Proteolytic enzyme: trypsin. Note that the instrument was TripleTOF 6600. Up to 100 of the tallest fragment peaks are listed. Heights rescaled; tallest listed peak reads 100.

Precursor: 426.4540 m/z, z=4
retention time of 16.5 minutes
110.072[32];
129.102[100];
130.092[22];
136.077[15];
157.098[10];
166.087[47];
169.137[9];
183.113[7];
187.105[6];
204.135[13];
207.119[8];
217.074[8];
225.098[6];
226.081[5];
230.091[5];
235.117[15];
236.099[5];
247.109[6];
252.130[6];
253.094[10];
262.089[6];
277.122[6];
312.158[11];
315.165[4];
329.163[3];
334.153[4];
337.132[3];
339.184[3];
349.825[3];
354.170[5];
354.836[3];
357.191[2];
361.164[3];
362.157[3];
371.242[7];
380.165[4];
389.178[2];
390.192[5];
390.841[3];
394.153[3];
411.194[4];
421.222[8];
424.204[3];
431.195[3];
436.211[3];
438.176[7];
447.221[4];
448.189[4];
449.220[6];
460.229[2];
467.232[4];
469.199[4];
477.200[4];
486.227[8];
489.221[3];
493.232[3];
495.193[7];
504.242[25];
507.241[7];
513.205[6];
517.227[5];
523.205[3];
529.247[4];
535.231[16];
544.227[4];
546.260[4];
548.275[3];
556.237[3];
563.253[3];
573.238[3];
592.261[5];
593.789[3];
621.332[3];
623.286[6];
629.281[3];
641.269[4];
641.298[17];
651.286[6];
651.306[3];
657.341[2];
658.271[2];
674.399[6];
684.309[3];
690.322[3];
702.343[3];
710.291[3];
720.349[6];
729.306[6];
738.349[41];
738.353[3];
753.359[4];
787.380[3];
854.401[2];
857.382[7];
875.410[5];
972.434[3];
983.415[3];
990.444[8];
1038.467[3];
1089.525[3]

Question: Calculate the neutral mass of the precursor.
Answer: (m/z − 1.00728) × 4 = 1701.787 Da.

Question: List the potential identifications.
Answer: GVVM[Oxidation]NPVDHPHGGGEGK
Estimated probability: 99%
Also possible: none in contention

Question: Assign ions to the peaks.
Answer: immonium H 110.072, a2 129.102, b2 157.098, y2-NH3 187.105, y2 204.135, internal PVD 312.158, y3-H2O 315.165, y8-NH3++ 361.164, y4 390.192, y5 447.221, y6-H2O 486.227, y6 504.242, internal PHGGGE 535.231, y12++ 593.789, y7-H2O 623.286, y7 641.298, y8-H2O 720.349, y8 738.353, y9 875.410, y10-H2O 972.434, y10 990.444, y11 1089.525

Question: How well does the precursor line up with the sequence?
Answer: The calculated m/z is 426.4546, so the error is -1.4 ppm.